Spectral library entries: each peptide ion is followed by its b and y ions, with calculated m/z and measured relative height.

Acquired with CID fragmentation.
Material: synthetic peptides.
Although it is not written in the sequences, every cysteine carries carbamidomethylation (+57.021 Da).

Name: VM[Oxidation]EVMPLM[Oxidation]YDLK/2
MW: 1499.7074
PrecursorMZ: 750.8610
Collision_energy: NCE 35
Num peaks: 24
247.111 7 b(2)
260.197 3 y(2)
375.224 2 y(3)
376.154 22 b(3)
448.233 2 y(7)^2
475.222 24 b(4)
538.287 7 y(4)
563.288 3 y(9)^2
606.263 32 b(5)
627.809 1 y(10)^2
685.323 5 y(5)
701.327 13 y(11)^2
703.315 2 b(6)
798.407 1 y(6)
816.399 3 b(7)
895.459 100 y(7)
963.435 7 b(8)
1026.500 67 y(8)
1125.568 17 y(9)
1126.498 8 b(9)
1241.525 7 b(10)
1254.611 42 y(10)
1354.609 5 b(11)
1401.646 1 y(11)

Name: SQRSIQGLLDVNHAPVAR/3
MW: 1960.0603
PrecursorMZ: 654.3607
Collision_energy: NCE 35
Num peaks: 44
216.098 8 b(2)
230.119 5 b(4)^2
246.156 10 y(2)
257.161 8 y(5)^2
325.690 35 y(6)^2
345.224 4 y(3)
372.199 9 b(3)
379.201 9 b(7)^2
382.712 23 y(7)^2
432.246 37 y(8)^2
435.743 28 b(8)^2
442.277 100 y(4)
459.231 16 b(4)
492.285 21 b(9)^2
513.314 97 y(5)
546.301 32 y(10)^2
572.315 40 b(5)
599.333 21 b(11)^2
631.354 67 y(12)^2
650.373 25 y(6)
656.354 1 b(12)^2
695.383 23 y(13)^2
700.374 51 b(6)
724.884 50 b(13)^2
751.926 56 y(14)^2
757.395 58 b(7)
760.402 85 b(14)^2
764.416 57 y(7)
795.442 32 y(15)^2
808.929 40 b(15)^2
858.463 84 b(16)^2
863.485 27 y(8)
870.479 33 b(8)
873.492 25 y(16)^2
893.982 28 b(17)^2
937.521 14 y(17)^2
978.512 29 y(9)
983.563 24 b(9)
1091.596 14 y(10)
1098.590 45 b(10)
1197.659 10 b(11)
1261.701 1 y(12)
1311.702 21 b(12)
1448.760 2 b(13)

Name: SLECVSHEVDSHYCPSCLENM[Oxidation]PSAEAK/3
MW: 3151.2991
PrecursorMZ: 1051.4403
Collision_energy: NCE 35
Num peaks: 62
330.166 2 b(3)
347.193 2 y(3)
375.179 2 y(7)^2
407.182 1 b(7)^2
418.230 2 y(4)
432.200 1 y(8)^2
490.197 1 b(4)
496.721 3 y(9)^2
505.262 4 y(5)
521.237 2 b(9)^2
553.263 1 y(10)^2
589.265 5 b(5)
602.314 37 y(6)
622.267 2 b(11)^2
633.279 2 y(11)^2
676.297 11 b(6)
676.795 11 y(12)^2
690.796 27 b(12)^2
725.321 13 y(13)^2
749.350 8 y(7)
772.328 30 b(13)^2
805.336 13 y(14)^2
813.356 10 b(7)
852.343 76 b(14)^2
863.393 26 y(8)
886.868 13 y(15)^2
900.869 8 b(15)^2
942.399 31 b(8)
944.385 11 b(16)^2
955.398 9 y(16)^2
992.435 13 y(9)
998.914 100 y(17)^2
1024.401 67 b(17)^2
1041.467 14 b(9)
1056.427 3 y(18)^2
1080.943 9 b(18)^2
1105.519 13 y(10)
1105.961 13 y(19)^2
1145.464 25 b(19)^2
1156.494 76 b(10)
1202.486 19 b(20)^2
1239.012 3 y(21)^2
1243.526 16 b(11)
1265.550 9 y(11)
1276.003 39 b(21)^2
1282.528 32 y(22)^2
1324.530 1 b(22)^2
1332.062 4 y(23)^2
1352.582 8 y(12)
1368.046 3 b(23)^2
1380.585 19 b(12)
1403.564 13 b(24)^2
1449.635 60 y(13)
1468.086 7 b(25)^2
1503.604 8 b(26)^2
1543.648 15 b(13)
1609.666 15 y(14)
1703.679 6 b(14)
1772.729 6 y(15)
1800.732 1 b(15)
1909.788 2 y(16)
1996.820 1 y(17)

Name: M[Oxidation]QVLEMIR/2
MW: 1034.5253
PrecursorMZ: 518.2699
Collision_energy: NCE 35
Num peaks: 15
175.119 10 y(1)
276.101 40 b(2)
288.203 13 y(2)
331.189 1 y(5)^2
375.170 59 b(3)
380.723 4 y(6)^2
419.243 25 y(3)
488.254 16 b(4)
548.286 37 y(4)
617.296 10 b(5)
661.370 100 y(5)
748.337 6 b(6)
760.439 79 y(6)
861.421 9 b(7)
888.497 4 y(7)

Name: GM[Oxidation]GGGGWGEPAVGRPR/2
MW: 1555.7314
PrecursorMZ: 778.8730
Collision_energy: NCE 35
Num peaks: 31
262.086 1 b(3)
272.172 7 y(2)
319.107 2 b(4)
376.129 3 b(5)
433.150 2 b(6)
441.251 3 y(8)^2
485.294 8 y(4)
562.802 9 y(10)^2
584.363 8 y(5)
591.312 6 y(11)^2
619.229 5 b(7)
643.291 5 b(14)^2
648.334 13 y(13)^2
655.400 12 y(6)
676.845 17 y(14)^2
750.362 53 y(15)^2
752.453 100 y(7)
805.293 8 b(9)
881.495 2 y(8)
902.346 1 b(10)
938.517 4 y(9)
973.383 2 b(11)
1072.452 9 b(12)
1124.596 2 y(10)
1129.473 3 b(13)
1181.617 4 y(11)
1238.639 1 y(12)
1285.574 8 b(14)
1295.660 1 y(13)
1352.682 1 y(14)
1382.627 4 b(15)

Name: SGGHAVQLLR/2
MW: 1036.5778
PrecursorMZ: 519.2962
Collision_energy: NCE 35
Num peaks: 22
175.119 14 y(1)
202.082 1 b(3)
255.127 1 b(6)^2
288.203 12 y(2)
319.156 1 b(7)^2
339.141 38 b(4)
401.287 19 y(3)
410.178 58 b(5)
418.759 76 y(7)^2
432.240 6 b(9)^2
447.269 38 y(8)^2
475.780 18 y(9)^2
509.247 64 b(6)
529.346 46 y(4)
628.414 85 y(5)
637.305 12 b(7)
699.451 100 y(6)
750.389 15 b(8)
836.510 5 y(7)
863.473 23 b(9)
893.532 1 y(8)
950.553 1 y(9)

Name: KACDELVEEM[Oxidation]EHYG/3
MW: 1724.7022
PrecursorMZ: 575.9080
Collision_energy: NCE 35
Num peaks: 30
200.139 1 b(2)
238.102 1 b(4)^2
239.103 4 y(2)
253.106 1 y(4)^2
359.165 8 b(6)^2
360.170 3 b(3)
376.162 8 y(3)
391.145 11 y(6)^2
408.700 26 b(7)^2
455.666 27 y(7)^2
473.221 16 b(8)^2
475.197 4 b(4)
505.200 32 y(8)^2
505.204 32 y(4)
537.742 72 b(9)^2
561.742 8 y(9)^2
604.240 9 b(5)
611.260 15 b(10)^2
626.264 1 y(10)^2
652.240 12 y(5)
675.781 9 b(11)^2
717.324 71 b(6)
744.311 19 b(12)^2
781.282 62 y(6)
799.311 100 y(13)^2
816.392 35 b(7)
910.325 46 y(7)
945.435 8 b(8)
1009.393 3 y(8)
1074.477 1 b(9)

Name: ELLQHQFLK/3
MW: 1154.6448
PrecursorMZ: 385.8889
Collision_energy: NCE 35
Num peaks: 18
147.113 2 y(1)
204.136 1 y(3)^2
243.134 1 b(2)
260.197 2 y(2)
268.166 1 y(4)^2
311.171 2 b(5)^2
336.695 66 y(5)^2
356.218 1 b(3)
400.724 100 y(6)^2
407.265 2 y(3)
448.735 3 b(7)^2
457.266 71 y(7)^2
484.277 1 b(4)
505.277 1 b(8)^2
513.808 1 y(8)^2
535.324 2 y(4)
621.336 1 b(5)
672.383 1 y(5)